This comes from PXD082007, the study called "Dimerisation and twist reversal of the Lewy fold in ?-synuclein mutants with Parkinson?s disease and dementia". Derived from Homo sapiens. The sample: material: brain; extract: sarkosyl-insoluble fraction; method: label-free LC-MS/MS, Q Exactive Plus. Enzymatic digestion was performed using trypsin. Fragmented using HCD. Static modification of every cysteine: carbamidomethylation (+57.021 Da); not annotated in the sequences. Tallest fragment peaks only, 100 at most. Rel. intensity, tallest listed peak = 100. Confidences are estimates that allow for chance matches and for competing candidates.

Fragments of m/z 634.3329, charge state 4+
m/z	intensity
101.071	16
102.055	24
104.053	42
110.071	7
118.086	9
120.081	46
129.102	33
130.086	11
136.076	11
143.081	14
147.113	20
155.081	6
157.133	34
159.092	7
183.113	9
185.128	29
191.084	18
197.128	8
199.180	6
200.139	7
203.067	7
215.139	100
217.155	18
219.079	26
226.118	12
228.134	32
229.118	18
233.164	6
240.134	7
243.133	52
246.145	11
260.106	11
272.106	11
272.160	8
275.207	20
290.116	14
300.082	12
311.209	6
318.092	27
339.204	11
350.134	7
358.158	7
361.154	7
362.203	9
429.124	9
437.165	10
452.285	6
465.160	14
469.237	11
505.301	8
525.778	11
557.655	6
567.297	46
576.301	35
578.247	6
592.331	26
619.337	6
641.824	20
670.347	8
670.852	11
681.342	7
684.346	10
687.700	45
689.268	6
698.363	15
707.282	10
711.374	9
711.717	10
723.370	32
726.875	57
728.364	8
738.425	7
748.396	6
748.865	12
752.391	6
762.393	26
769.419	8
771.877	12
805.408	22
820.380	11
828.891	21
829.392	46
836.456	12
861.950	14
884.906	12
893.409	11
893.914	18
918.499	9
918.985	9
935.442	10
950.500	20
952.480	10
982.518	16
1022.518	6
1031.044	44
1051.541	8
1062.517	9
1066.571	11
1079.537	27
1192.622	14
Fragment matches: 147.113 y1 +K, 362.203 y3 +SQ, 619.337 y5 +KE, 684.346 y11²⁺, 748.865 y12²⁺ +E, 805.408 y13²⁺ +L, 861.950 y14²⁺ +L, 918.499 y15²⁺ +L, 982.518 y17²⁺ +GA, 1031.044 y18²⁺ +P, 687.700 y18³⁺, 1066.571 y19²⁺ +A, 711.374 y19³⁺, 185.128 b2 +IA, 272.160 b3 +S, 129.102 y1-H2O, 130.086 y1-NH3, 681.342 b8-H2O, 157.133 a2, 226.118 internal APG, 272.106 internal ASM-H2O, 290.116 internal ASM, 339.204 internal PGAL, 361.154 internal ASMA, 452.285 internal PGALL, 101.071 imm(Q), 102.055 imm(E), 104.053 imm(M), 136.076 imm(Y)
Putative peptide: IASMAPGALLLEAQKEYEKESQK - firm, 99%
Modified residues: none
Matched intensity: 30%
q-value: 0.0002
From protein: Vacuolar protein sorting-associated protein 16 homolog (VPS16, Q9H269)
Measured neutral mass: 2533.302 Da
Residues whose order the peaks leave open: I1-A2, G7-A8, A13-E18, K19-E20, S21-Q22